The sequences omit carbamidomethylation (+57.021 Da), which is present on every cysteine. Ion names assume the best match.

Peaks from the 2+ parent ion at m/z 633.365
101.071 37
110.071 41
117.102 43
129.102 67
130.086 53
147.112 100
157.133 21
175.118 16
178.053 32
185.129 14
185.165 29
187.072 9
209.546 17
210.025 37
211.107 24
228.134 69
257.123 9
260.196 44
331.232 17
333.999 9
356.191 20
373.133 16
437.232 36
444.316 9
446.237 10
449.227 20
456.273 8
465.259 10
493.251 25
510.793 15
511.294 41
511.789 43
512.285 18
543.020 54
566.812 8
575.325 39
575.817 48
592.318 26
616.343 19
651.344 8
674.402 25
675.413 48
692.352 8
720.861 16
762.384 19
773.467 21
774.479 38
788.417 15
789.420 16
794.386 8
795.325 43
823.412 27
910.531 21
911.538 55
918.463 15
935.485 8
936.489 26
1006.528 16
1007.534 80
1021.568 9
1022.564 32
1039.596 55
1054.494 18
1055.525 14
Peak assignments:
- y1, 147.11
- y2, 260.20
- y3, 331.23
- y4, 444.32
- y6, 674.40
- y7, 773.47
- y8, 910.53
- b2, 228.13
- b3, 356.19
- b4, 493.25
- b5, 592.32
- b8, 935.49
- b9, 1006.53
- y1-H2O, 129.10
- y1-NH3, 130.09
- y9-NH3, 1021.57
- y9-H2O++, 510.79
- b2-NH3, 211.11
- b8-NH3, 918.46
- a4, 465.26
- imm(Q), 101.07
- imm(H), 110.07
Peptide matches:
  VQQHVTELAIK: almost certain, 99%
Modifications: none
Elemental formula: C56H96N16O17
From protein: DUF8129 domain-containing protein (RAM_41390, A0A9R0P5Q2)
Residues: 47-57
Organism: Amycolatopsis mediterranei
Neutral mass: 1264.715 Da
Order not shown by the fragments: V1-Q2, T6-E7

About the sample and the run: This one is from Amycolatopsis mediterranei S699. Conditions of this sample: material: cells. The digest was prepared with trypsin. Source instrument: Q Exactive.